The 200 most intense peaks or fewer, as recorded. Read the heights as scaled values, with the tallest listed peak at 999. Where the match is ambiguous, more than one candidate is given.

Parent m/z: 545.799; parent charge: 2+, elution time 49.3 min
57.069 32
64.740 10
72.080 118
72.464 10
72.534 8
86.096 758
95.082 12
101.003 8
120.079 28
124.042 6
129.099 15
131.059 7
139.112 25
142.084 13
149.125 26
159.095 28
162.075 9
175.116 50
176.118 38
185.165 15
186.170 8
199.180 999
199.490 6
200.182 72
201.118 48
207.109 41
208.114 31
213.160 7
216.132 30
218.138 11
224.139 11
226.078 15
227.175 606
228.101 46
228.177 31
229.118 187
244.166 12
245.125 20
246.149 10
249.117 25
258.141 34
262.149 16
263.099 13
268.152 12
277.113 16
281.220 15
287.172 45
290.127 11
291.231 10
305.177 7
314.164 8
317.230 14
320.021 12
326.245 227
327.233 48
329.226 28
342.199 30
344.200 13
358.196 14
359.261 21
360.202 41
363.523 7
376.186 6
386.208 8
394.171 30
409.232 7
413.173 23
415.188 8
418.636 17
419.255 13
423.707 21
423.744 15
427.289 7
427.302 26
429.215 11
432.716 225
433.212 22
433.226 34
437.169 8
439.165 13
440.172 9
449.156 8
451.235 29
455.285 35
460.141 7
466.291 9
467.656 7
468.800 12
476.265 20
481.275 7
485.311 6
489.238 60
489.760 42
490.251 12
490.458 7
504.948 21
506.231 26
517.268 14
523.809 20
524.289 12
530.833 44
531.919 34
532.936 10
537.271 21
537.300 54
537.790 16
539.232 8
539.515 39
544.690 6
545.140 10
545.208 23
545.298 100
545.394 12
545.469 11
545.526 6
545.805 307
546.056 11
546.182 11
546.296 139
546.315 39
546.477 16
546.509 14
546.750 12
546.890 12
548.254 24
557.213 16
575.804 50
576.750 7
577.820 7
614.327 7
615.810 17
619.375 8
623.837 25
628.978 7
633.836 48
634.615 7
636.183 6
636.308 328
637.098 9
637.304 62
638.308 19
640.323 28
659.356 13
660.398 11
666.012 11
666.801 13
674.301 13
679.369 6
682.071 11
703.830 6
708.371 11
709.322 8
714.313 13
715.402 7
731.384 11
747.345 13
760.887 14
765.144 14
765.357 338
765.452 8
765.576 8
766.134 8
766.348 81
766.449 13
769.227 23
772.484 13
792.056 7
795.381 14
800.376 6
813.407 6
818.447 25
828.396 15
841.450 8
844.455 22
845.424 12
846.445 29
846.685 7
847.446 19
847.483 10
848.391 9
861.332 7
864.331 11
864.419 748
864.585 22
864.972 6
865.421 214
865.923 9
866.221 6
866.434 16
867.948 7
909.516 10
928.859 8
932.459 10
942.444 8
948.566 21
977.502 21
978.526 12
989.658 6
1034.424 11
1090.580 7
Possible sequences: {"LIVEFENAR": "secure, 99%"}
PTMs: none
Molecular formula: C49H79N13O15
Calculated monoisotopic mass: 1089.5819 Da
Matched intensity: 61%
Protein: RuBisCO large subunit-binding protein subunit alpha (L484_007494, W9SAI5)
Residues: 254-262
Order not fixed by the main ion series: none
Peak identities: 72.080 (Imm-V) | 86.096 (Imm-L/I) | 120.079 (Imm-F) | 175.116 (y_1) | 185.165 (internal IV-CO) | 199.180 (a_2) | 200.182 (a_2 M+1) | 213.160 (internal IV) | 227.175 (b_2) | 228.177 (b_2 M+1) | 229.118 (internal VE) | 245.125 (y_4++) | 326.245 (b_3) | 342.199 (internal IVE) | 360.202 (y_3) | 376.186 (internal VEF) | 423.707 (y_7-H2O++) | 427.289 (a_4) | 432.716 (y_7++) | 455.285 (b_4) | 489.238 (y_4) | 636.308 (y_5) | 731.384 (b_6) | 747.345 (y_6-H2O) | 765.357 (y_6) | 828.396 (b_7-NH3) | 845.424 (b_7) | 864.419 (y_7) | 865.421 (y_7 M+1) | 977.502 (y_8) | 1090.580 (precursor)

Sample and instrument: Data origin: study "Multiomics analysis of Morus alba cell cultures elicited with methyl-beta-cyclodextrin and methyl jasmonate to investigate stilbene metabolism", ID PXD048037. Organism(s): Morus alba. Peptides were produced with trypsin as the protease. The mass spectrometer used was 6550 iFunnel Q-TOF LC/MS, with CID as the fragmentation method.